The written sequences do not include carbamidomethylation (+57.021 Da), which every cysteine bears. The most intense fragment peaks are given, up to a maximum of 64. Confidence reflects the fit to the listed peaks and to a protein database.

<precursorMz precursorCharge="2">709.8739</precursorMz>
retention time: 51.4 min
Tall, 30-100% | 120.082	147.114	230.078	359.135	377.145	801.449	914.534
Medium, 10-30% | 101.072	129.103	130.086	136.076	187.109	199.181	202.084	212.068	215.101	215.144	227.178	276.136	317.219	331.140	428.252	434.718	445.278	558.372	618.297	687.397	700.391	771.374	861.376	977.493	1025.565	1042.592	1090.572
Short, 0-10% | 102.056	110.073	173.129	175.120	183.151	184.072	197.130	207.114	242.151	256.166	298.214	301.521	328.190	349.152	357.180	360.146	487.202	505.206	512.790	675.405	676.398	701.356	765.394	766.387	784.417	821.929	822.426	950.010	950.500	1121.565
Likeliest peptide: [Formyl]-GGSFQLNELQGLK (strong)
Mass error: +9.2 ppm; Cleavages seen: 8 of 12; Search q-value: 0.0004; Protein: Lactotransferrin (LTF, P02788); Organism: Homo sapiens; Observed mass: 1417.733 Da
Labelled peaks: 101.072 = Imm-Q | 102.056 = Imm-E | 120.082 = Imm-F | 129.103 = y1-H2O | 130.086 = y1-NH3 | 147.114 = y1 | 202.084 = a3 | 212.068 = b3-H2O | 230.078 = b3 | 242.151 = internal QL | 276.136 = internal FQ | 317.219 = y3 | 349.152 = a4 | 357.180 = internal LNE | 359.135 = b4-H2O | 377.145 = b4 | 428.252 = y4-NH3 | 445.278 = y4 | 505.206 = b5 | 512.790 = y9-H2O++ | 701.356 = parent-NH3++ | 784.417 = y7-NH3 | 801.449 = y7 | 861.376 = b8 | 914.534 = y8 | 1025.565 = y9-NH3 | 1042.592 = y9

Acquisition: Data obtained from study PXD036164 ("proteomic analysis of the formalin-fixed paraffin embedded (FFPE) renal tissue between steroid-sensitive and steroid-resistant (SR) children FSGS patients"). Sample organism: Homo sapiens. Enzyme: trypsin. Instrument used: Q Exactive HF. Fragmentation used: HCD.